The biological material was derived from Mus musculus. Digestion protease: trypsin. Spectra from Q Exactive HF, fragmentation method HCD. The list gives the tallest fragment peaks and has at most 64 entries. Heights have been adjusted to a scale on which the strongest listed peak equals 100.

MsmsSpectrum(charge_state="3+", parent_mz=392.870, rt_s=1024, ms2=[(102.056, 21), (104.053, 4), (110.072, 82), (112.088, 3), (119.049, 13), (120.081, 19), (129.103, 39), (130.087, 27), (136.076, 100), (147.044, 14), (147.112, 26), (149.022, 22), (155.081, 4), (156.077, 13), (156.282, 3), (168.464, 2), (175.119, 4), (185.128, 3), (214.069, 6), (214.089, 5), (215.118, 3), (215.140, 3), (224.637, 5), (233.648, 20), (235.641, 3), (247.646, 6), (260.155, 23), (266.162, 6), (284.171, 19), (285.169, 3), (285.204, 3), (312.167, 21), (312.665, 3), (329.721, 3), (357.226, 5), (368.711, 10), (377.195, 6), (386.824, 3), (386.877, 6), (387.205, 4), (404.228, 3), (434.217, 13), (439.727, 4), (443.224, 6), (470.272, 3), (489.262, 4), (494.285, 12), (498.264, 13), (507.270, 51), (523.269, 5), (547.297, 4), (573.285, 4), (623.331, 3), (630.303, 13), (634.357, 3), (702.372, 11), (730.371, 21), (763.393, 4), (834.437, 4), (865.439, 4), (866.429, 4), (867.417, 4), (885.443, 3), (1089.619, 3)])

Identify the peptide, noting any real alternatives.
YGRVAGCSVHK (confidence 0.99)

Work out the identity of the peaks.
110.072 -> H immonium, 112.088 -> R-NH3 immonium, 129.103 -> y1-H2O, 130.087 -> y1-NH3, 136.076 -> Y immonium, 147.112 -> y1, 235.641 -> y4^2, 266.162 -> y2-H2O, 284.171 -> y2, 377.195 -> b3, 470.272 -> y4, 498.264 -> y10-H2O^2, 507.270 -> y10^2, 547.297 -> b5, 573.285 -> y5, 630.303 -> y6